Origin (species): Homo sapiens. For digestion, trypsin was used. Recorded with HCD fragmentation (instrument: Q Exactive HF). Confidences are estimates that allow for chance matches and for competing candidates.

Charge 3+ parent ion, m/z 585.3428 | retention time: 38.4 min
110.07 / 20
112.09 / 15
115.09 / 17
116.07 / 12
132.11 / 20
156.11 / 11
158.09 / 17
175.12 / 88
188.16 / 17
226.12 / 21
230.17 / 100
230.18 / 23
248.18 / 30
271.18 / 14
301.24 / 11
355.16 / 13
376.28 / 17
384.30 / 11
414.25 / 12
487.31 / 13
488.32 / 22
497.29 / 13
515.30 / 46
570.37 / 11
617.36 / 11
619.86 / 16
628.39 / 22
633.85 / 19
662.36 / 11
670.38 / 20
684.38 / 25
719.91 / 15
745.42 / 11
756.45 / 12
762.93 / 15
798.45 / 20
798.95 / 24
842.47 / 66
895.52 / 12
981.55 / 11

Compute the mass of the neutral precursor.
Mass (neutral) 1753.007 Da, computed as (m/z − 1.00728) × 3.

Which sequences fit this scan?
[TMT6plex]-PSTLQRPQETVIR
Chance of being right: 99%
Alternatives: none

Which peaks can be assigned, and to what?
Imm-R-NH3	112.09
y1-NH3	158.09
y1	175.12
int. PQ	226.12
whole tag	230.17
y2-NH3	271.18
int. PQE	355.16
b2	414.25
a3	487.31
y4	488.32
b3-H2O	497.29
b3	515.30
y5	617.36
b4	628.39
b9(2+)	633.85
b10(2+)	684.38
y6	745.42
b5	756.45
y7	842.47
b6-NH3	895.52
y8-NH3	981.55